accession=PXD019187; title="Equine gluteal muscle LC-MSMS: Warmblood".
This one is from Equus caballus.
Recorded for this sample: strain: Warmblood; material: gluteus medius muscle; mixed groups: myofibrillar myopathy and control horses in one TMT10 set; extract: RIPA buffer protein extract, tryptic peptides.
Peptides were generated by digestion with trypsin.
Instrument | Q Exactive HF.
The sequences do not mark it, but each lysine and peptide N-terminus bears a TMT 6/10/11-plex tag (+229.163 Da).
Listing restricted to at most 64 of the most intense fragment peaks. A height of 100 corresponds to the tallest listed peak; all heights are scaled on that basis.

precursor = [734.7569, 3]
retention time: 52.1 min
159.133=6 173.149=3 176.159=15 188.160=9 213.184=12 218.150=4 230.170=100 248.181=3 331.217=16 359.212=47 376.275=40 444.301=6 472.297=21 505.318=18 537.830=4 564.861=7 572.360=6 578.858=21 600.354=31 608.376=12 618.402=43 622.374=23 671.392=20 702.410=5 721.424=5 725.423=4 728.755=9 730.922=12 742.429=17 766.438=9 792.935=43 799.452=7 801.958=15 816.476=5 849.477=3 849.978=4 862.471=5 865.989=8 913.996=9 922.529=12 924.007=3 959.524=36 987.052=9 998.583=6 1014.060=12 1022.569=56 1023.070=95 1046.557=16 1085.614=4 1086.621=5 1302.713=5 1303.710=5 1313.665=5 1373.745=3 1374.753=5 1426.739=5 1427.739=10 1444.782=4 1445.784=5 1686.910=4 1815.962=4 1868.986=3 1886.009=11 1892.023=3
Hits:
  ELQAAGKSPEDIEK - very high, 99%
Mods: only the fixed ones | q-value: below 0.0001 | Order not shown by the fragments: E10-D11
Fragment ions: cleaved tag at 230.17; a1 at 331.22; b1 at 359.21; y1 at 376.28; a2 at 444.30; b2 at 472.30; y2 at 505.32; a3 at 572.36; b7++ at 578.86; b3 at 600.35; y3 at 618.40; b8++ at 622.37; b4 at 671.39; y8++ at 702.41; precursor-H2O+++ at 728.76; y9++ at 730.92; b5 at 742.43; y10++ at 766.44; b11++ at 792.94; b6 at 799.45; y11++ at 801.96; b12++ at 849.48; b12++ M+1 at 849.98; y5 at 862.47; y12++ at 865.99; b13++ at 914.00; y13++ at 922.53; y6 at 959.52; y7 at 1046.56